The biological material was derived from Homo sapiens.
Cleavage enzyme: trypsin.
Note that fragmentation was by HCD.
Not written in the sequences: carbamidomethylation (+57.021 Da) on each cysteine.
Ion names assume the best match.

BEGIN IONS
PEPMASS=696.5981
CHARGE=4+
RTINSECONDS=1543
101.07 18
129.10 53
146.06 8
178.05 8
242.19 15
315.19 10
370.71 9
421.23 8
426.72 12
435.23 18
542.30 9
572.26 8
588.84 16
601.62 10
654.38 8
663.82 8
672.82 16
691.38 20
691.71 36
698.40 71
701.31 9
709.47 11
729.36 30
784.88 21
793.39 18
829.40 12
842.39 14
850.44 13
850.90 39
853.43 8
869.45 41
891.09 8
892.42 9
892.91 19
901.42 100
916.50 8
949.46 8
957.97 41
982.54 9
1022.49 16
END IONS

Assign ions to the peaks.
101.07 imm(Q), 129.10 y1-H2O, 242.19 b2, 370.71 b6 2+, 426.72 b7-NH3 2+, 435.23 b7 2+, 572.26 y4, 672.82 y10 2+, 701.31 y5, 729.36 y11 2+, 784.88 y12-NH3 2+, 793.39 y12 2+, 829.40 y6, 842.39 y13-NH3 2+, 850.90 y13 2+, 869.45 b7, 892.42 y14-H2O 2+, 892.91 y14-NH3 2+, 901.42 y14 2+, 949.46 y15-NH3 2+, 957.97 y15 2+, 982.54 b8, 1022.49 y16 2+

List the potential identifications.
LKQQNQEITDQLEEEKKECHQK (very strong, 99%)

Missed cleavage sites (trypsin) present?
3 missed, following K2, K16 and K17.

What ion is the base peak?
Assignment for m/z 901.42: y14 2+, i.e. the last 14 residues (TDQLEEEKKECHQK), charge 2+.

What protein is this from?
Golgin subfamily A member 2 (GOLGA2, Q08379), residues 187 to 208.

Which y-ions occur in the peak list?
y4, y5, y6, y10, y11, y12, y13, y14, y15 and y16.